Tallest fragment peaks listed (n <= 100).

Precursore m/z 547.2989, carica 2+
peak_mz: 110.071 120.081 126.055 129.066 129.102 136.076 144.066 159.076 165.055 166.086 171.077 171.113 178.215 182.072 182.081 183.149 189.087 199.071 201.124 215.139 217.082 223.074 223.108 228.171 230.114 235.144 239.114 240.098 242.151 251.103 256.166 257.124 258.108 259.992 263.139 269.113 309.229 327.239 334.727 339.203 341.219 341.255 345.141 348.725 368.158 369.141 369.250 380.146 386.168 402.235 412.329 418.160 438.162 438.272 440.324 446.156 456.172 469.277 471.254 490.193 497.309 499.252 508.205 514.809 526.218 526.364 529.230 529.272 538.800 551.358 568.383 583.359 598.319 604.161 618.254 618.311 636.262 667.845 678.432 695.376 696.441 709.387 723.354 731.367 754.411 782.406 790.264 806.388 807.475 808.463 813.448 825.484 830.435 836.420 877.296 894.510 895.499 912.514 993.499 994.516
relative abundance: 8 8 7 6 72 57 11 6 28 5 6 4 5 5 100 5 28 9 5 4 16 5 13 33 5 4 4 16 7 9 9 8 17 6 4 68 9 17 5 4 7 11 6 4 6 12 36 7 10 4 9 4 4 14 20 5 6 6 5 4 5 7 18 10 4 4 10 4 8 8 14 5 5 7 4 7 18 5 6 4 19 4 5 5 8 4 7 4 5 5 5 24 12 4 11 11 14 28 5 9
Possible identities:
#1 VKVIQQESY 0.99
Theoretical neutral mass: 1092.5815 Da | Precursor mass error: +1.6 ppm | Explained intensity: 57% | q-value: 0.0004 | Organism: Homo sapiens | Precursor neutral mass: 1092.583 Da
Peak annotations: 136.076 immonium Y, 182.081 y1, 189.087 int(ES-CO), 199.071 int(ES-H2O), 217.082 int(ES), 228.171 b2, 230.114 int(QE-CO), 240.098 int(QE-H2O), 242.151 int(IQ), 251.103 y2-H2O, 257.124 int(QQ), 258.108 int(QE), 269.113 y2, 309.229 b3-H2O, 327.239 b3, 341.219 int(VIQ), 341.255 int(KVI), 345.141 int(QES), 348.725 b6^2+, 368.158 int(QQE-H2O), 380.146 y3-H2O, 386.168 int(QQE), 412.329 a4, 440.324 b4, 469.277 int(VIQQ), 499.252 int(IQQE), 508.205 y4-H2O, 526.218 y4, 551.358 b5-NH3, 568.383 b5, 636.262 y5-H2O, 678.432 b6-H2O, 696.441 b6, 807.475 b7-H2O, 808.463 b7-NH3, 825.484 b7, 894.510 b8-H2O, 912.514 b8, 994.516 y8

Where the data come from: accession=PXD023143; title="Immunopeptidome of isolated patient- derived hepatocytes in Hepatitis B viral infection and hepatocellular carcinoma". Origin (species): Homo sapiens. Conditions of this sample: extract: HLA-I bound peptides (immunoprecipitation). Digestion protocol: none (no protease). Acquired on Orbitrap Fusion Lumos with HCD.